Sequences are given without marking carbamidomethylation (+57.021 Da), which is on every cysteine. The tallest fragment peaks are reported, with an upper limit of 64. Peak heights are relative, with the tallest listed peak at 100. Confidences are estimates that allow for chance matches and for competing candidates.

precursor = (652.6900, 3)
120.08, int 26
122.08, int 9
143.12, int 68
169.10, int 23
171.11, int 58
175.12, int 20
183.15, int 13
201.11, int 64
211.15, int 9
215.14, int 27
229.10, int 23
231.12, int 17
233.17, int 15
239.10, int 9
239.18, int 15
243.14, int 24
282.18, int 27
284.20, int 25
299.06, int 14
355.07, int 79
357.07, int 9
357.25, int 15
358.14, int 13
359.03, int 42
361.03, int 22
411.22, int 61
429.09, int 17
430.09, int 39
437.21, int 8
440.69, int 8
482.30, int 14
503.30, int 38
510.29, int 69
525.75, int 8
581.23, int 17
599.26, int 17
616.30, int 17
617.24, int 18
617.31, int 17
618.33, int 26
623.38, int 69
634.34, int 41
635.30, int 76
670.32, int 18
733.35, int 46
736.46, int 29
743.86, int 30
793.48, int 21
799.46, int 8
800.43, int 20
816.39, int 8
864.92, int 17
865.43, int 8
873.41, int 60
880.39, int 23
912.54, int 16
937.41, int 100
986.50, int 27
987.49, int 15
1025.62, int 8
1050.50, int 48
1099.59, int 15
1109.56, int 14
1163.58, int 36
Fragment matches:
175.12  y1+ +R
503.30  y4+ +TQV
618.33  y5+ +D
733.35  y6+ +D
880.39  y7+ +M(+15.99)
440.69  y7++
937.41  y8+ +G
1050.50  y9+ +L
525.75  y9++
1163.58  y10+ +I
171.11  b2+ +GI
284.20  b3+ +L
793.48  b8+
816.39  y7-CH4SO+
873.41  y8-CH4SO+
143.12  a2+
282.18  LPA internal
411.22  PALE internal
510.29  PALEV internal
623.38  PALEVI internal
Sequence: GILPALEVILGM(+15.99)DDTQVR
Confidence: secure
Chemical formula: C85H146N22O28S
Matched intensity: 46%
Bond coverage: 10 of 17
Protein match: Serine/threonine-protein phosphatase 4 regulatory subunit 3A (PPP4R3A, Q6IN85)
Position in protein: 361-378
Taxon: Homo sapiens
Order not fixed by the main ion series: G1-I2, P4-V8, T15-V17

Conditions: Organism: Homo sapiens. Tandem mass spectra were obtained by HCD.